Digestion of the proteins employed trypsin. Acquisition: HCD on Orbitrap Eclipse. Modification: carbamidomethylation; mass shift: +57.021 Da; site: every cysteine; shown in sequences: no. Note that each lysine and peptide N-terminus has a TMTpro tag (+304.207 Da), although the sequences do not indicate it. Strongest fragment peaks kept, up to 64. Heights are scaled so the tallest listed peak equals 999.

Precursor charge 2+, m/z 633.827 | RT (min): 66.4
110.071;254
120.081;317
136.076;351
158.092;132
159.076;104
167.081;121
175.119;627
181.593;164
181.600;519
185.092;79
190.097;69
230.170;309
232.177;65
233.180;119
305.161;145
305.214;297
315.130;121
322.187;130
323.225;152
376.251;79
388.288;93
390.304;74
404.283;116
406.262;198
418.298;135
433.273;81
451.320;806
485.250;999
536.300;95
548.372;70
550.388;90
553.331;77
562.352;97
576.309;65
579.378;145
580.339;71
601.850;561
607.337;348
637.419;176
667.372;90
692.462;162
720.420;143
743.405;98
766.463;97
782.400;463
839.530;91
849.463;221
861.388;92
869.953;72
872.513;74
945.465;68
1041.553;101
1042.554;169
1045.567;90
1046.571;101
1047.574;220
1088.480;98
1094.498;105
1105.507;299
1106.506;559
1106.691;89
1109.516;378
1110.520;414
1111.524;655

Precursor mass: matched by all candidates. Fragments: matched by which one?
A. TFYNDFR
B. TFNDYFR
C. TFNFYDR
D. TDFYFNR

The answer is B.

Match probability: 0.99
Interpreted peaks: 120.081 [immonium F] | 136.076 [immonium Y] | 158.092 [y1-NH3] | 175.119 [y1] | 305.161 [y2-NH3] | 305.214 [tag ion] | 322.187 [y2] | 406.262 [b1] | 485.250 [y3] | 553.331 [b2] | 667.372 [b3] | 782.400 [b4] | 861.388 [y6] | 945.465 [b5]